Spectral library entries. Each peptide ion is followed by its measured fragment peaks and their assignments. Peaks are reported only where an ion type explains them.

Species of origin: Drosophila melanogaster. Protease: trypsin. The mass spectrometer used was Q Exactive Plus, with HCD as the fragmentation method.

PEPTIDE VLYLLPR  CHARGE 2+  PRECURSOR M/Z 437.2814
Ion at 70.066, int. 9 "immonium P" | Ion at 72.082, int. 58 "immonium V" | Ion at 86.097, int. 100 "immonium L/I" | Ion at 112.087, int. 1 "immonium R-NH3" | Ion at 136.076, int. 29 "immonium Y" | Ion at 175.119, int. 8 "y_1" | Ion at 185.165, int. 82 "a_2" | Ion at 199.181, int. 3 "internal LL-CO"
Ion at 213.160, int. 35 "b_2" | Ion at 227.175, int. 1 "internal LL" | Ion at 249.160, int. 14 "internal LY-CO" | Ion at 255.145, int. 9 "y_2-NH3" | Ion at 272.172, int. 11 "y_2" | Ion at 277.155, int. 9 "internal LY" | Ion at 331.205, int. 6 "y_5++" | Ion at 368.230, int. 3 "y_3-NH3"
Ion at 376.224, int. 4 "b_3" | Ion at 385.256, int. 22 "y_3" | Ion at 498.340, int. 28 "y_4" | Ion at 644.378, int. 1 "y_5-NH3" | Ion at 661.404, int. 90 "y_5" | Ion at 774.487, int. 10 "y_6"
Estimated probability: 0.99

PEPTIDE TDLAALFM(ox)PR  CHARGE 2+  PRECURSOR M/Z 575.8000
Ion at 86.097, int. 100 "immonium L/I" | Ion at 120.081, int. 20 "immonium F" | Ion at 157.134, int. 8 "internal LA-CO" | Ion at 175.119, int. 7 "y_1" | Ion at 185.129, int. 12 "internal LA" | Ion at 189.087, int. 12 "a_2" | Ion at 217.082, int. 35 "b_2" | Ion at 229.119, int. 4 "internal DL"
Ion at 256.166, int. 7 "internal LAA" | Ion at 272.172, int. 12 "y_2" | Ion at 302.171, int. 5 "a_3" | Ion at 312.155, int. 5 "b_3-H2O" | Ion at 330.166, int. 31 "b_3" | Ion at 371.192, int. 4 "internal DLAA" | Ion at 383.192, int. 5 "b_4-H2O" | Ion at 401.204, int. 10 "b_4"
Ion at 419.207, int. 6 "y_3" | Ion at 454.229, int. 4 "b_5-H2O" | Ion at 472.241, int. 5 "b_5" | Ion at 502.278, int. 11 "y_4-CH4SO" | Ion at 566.276, int. 34 "y_4" | Ion at 615.362, int. 14 "y_5-CH4SO" | Ion at 679.359, int. 26 "y_5" | Ion at 686.399, int. 26 "y_6-CH4SO"
Ion at 750.397, int. 46 "y_6" | Ion at 757.435, int. 17 "y_7-CH4SO" | Ion at 821.435, int. 36 "y_7" | Ion at 870.523, int. 4 "y_8-CH4SO" | Ion at 934.519, int. 8 "y_8"
Estimated probability: 0.99

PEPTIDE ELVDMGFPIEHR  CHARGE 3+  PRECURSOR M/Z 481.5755
Ion at 102.055, int. 6 "a_1" | Ion at 104.053, int. 8 "immonium M" | Ion at 110.072, int. 12 "immonium H" | Ion at 120.081, int. 61 "immonium F" | Ion at 175.119, int. 31 "y_1" | Ion at 215.139, int. 30 "a_2" | Ion at 225.124, int. 8 "b_2-H2O" | Ion at 243.134, int. 13 "b_2"
Ion at 304.096, int. 24 "internal DMG" | Ion at 312.178, int. 13 "y_2" | Ion at 324.192, int. 6 "b_3-H2O" | Ion at 326.182, int. 51 "y_5++" | Ion at 399.716, int. 7 "y_6++" | Ion at 428.227, int. 7 "y_7++" | Ion at 439.218, int. 10 "b_4-H2O" | Ion at 441.221, int. 16 "y_3"
Ion at 493.748, int. 8 "y_8++" | Ion at 551.262, int. 15 "y_9++" | Ion at 554.305, int. 11 "y_4" | Ion at 651.357, int. 100 "y_5" | Ion at 855.445, int. 20 "y_7"
Estimated probability: 0.99

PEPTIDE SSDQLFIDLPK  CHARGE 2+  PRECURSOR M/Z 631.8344
Ion at 101.071, int. 43 "immonium Q" | Ion at 120.081, int. 68 "immonium F" | Ion at 129.102, int. 35 "y_1-H2O" | Ion at 130.086, int. 17 "y_1-NH3" | Ion at 147.076, int. 35 "a_2" | Ion at 147.113, int. 47 "y_1" | Ion at 157.061, int. 10 "b_2-H2O" | Ion at 175.071, int. 39 "b_2"
Ion at 226.155, int. 11 "y_2-H2O" | Ion at 244.166, int. 86 "y_2" | Ion at 272.088, int. 17 "b_3-H2O" | Ion at 290.098, int. 18 "b_3" | Ion at 357.250, int. 20 "y_3" | Ion at 376.187, int. 11 "internal FID" | Ion at 418.156, int. 26 "b_4" | Ion at 472.277, int. 26 "y_4"
Ion at 489.270, int. 11 "internal LFID" | Ion at 585.361, int. 28 "y_5" | Ion at 732.429, int. 100 "y_6" | Ion at 845.514, int. 55 "y_7" | Ion at 956.537, int. 12 "y_8-NH3" | Ion at 1088.600, int. 20 "y_9"
Estimated probability: 0.99

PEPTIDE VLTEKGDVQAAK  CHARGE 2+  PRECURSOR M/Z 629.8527
Ion at 101.071, int. 12 "immonium Q" | Ion at 129.103, int. 89 "y_1-H2O" | Ion at 130.087, int. 15 "y_1-NH3" | Ion at 147.113, int. 23 "y_1" | Ion at 185.165, int. 40 "a_2" | Ion at 213.160, int. 24 "b_2" | Ion at 218.150, int. 11 "y_2" | Ion at 314.207, int. 16 "b_3"
Ion at 523.778, int. 100 "y_10++" | Ion at 580.318, int. 37 "y_11++" | Ion at 620.848, int. 21 "prec-H2O++" | Ion at 688.361, int. 40 "y_7" | Ion at 816.453, int. 17 "y_8" | Ion at 1046.543, int. 43 "y_10"
Estimated probability: 0.99

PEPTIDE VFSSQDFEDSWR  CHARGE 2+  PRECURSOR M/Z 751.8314
Ion at 120.081, int. 78 "immonium F" | Ion at 175.072, int. 5 "internal SS" | Ion at 175.119, int. 18 "y_1" | Ion at 198.088, int. 3 "internal SQ-H2O" | Ion at 207.113, int. 6 "internal FS-CO" | Ion at 216.098, int. 7 "internal SQ" | Ion at 219.149, int. 100 "a_2" | Ion at 235.108, int. 11 "internal FS"
Ion at 244.093, int. 5 "internal QD" | Ion at 247.144, int. 56 "b_2" | Ion at 316.166, int. 5 "b_3-H2O" | Ion at 331.125, int. 4 "internal SQD" | Ion at 334.176, int. 12 "b_3" | Ion at 361.198, int. 6 "y_2" | Ion at 403.198, int. 4 "b_4-H2O" | Ion at 418.157, int. 4 "internal SSQD"
Ion at 448.231, int. 24 "y_3" | Ion at 532.726, int. 4 "y_8-H2O++" | Ion at 563.257, int. 17 "y_4" | Ion at 619.758, int. 4 "y_10-H2O++" | Ion at 692.301, int. 20 "y_5" | Ion at 702.297, int. 6 "y_11++" | Ion at 742.827, int. 5 "prec-H2O++" | Ion at 839.369, int. 31 "y_6"
Ion at 954.395, int. 49 "y_7" | Ion at 1065.428, int. 13 "y_8-NH3" | Ion at 1082.456, int. 19 "y_8" | Ion at 1169.487, int. 31 "y_9" | Ion at 1238.514, int. 5 "y_10-H2O" | Ion at 1239.499, int. 6 "y_10-NH3" | Ion at 1256.518, int. 97 "y_10" | Ion at 1403.590, int. 6 "y_11"
Estimated probability: 0.99